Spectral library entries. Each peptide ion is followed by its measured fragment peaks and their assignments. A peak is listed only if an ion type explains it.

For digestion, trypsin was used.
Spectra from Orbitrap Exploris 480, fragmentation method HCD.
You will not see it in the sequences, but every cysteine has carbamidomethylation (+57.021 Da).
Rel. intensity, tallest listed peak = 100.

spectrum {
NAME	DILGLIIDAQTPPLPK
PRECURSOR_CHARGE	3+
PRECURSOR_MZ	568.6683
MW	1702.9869
          MZ         Int.   annotation
--------------------------------------
     101.071            5        Imm-Q
     129.102            3       y1-H2O
     143.117            3    int LG-CO
     147.113            4           y1
     159.077            2    int DA-CO
     171.112            6       int LG
     187.070            4       int DA
     199.180           12    int IL-CO
     200.103            4       int AQ
     201.122          100           a2
     226.153            3       y2-H2O
     227.175            6       int IL
     229.117           40           b2
     244.164           28           y2
     276.181            4         y5^2
     284.195           24      int ILG
     308.196            7      int PPL
     342.201            8           b3
     397.278            8     int ILGL
     399.222           13           b4
     409.240            3     int TPPL
     454.301            6           y4
     484.310            6           a5
     494.297            3       b5-H2O
     512.304           17           b5
     531.299            2    y10-H2O^2
     551.353           49           y5
     625.391           10           b6
     634.392            2       y6-H2O
     652.401           20           y6
     762.444            2       y7-H2O
     763.440            5       y7-NH3
     780.460            8           y7
     833.481            2       y8-H2O
     834.478            3       y8-NH3
     851.497            6           y8
     948.503           10       y9-H2O
     966.519           20           y9
    1061.597            8      y10-H2O
    1079.603           11          y10
    1192.677            2          y11
}
P(correct): 99%

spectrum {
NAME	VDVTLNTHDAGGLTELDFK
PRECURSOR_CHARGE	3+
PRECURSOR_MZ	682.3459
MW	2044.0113
          MZ         Int.   annotation
--------------------------------------
     120.081           66        Imm-F
     129.102           28       y1-H2O
     147.113           30           y1
     187.108           66           a2
     215.101          100           b2
     294.181           58           y2
     314.172           14           b3
     409.210           19           y3
     651.340           17           y5
     651.822           15        y12^2
     652.325           16    y12^2 13C
     752.379           23           y6
     759.365           19        y14^2
     815.906           28        y15^2
     857.924           13    y16-NH3^2
     866.431           60        y16^2
     867.414           37    b17-H2O^2
     915.964           38        y17^2
     973.481           40        y18^2
     979.515           20           y9
    1050.549           20          y10
    1165.580           30          y11
    1302.626           19          y12
}
P(correct): 99%

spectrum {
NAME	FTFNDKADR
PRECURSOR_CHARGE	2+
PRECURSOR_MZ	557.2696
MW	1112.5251
          MZ         Int.   annotation
--------------------------------------
     120.081          100        Imm-F
     175.119           52           y1
     221.128           55           a2
     231.114           12       b2-H2O
     244.130           11       int DK
     249.123           32           b2
     262.118            6       int FN
     359.679            8         y6^2
     361.184           12           y3
     378.181            9       b3-H2O
     433.212           41         y7^2
     483.734           41         y8^2
     489.282           19           y4
     548.273           12 parent-H2O^2
     604.315           18           y5
     701.330           13       y6-NH3
     718.345           46           y6
     806.373            7       b7-H2O
     848.397           12       y7-NH3
     865.415           71           y7
     966.458           17           y8
}
P(correct): 99%

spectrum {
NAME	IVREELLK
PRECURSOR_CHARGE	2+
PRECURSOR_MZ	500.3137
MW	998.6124
          MZ         Int.   annotation
--------------------------------------
     102.055            6        Imm-E
     129.102           68       y1-H2O
     130.086           44       y1-NH3
     147.113           91           y1
     185.165           15           a2
     260.197           22           y2
     373.283            5           y3
     627.346           42           b5
     712.437           11           a6
     740.430          100           b6
     787.466            7           y6
     825.520           29           a7
     853.514           88           b7
}
P(correct): 95%

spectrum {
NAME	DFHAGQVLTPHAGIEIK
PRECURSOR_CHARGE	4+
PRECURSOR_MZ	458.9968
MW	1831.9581
          MZ         Int.   annotation
--------------------------------------
     101.071           25        Imm-Q
     102.055            9        Imm-E
     110.071           36        Imm-H
     120.081           30        Imm-F
     129.066            8       int AG
     129.102           39       y1-H2O
     130.086           22       y1-NH3
     143.118           29    int GI-CO
     147.113           53           y1
     171.113           22       int GI
     185.165           25    int VL-CO
     186.088            9       int GQ
     187.144           35    int LT-CO
     199.108            9       int TP
     209.102           15       int HA
     213.159           26       int VL
     215.139           25       int LT
     235.119           27       int PH
     260.196           66           y2
     285.135           10       int FH
     320.130            9     b6-NH3^2
     384.224           47         y7^2
     400.160           30           b3
     432.749           67         y8^2
     471.197           26           b4
     483.272           24         y9^2
     528.222           32           b5
     530.813           13    y10-H2O^2
     559.348           21           y5
     605.304           20   int PHAGIE
     628.285           12           a6
     630.382           46           y6
     656.278          100           b6
     738.329           11       b7-NH3
     755.348           38           b7
     767.440           32           y7
     864.494           54           y8
}
P(correct): 99%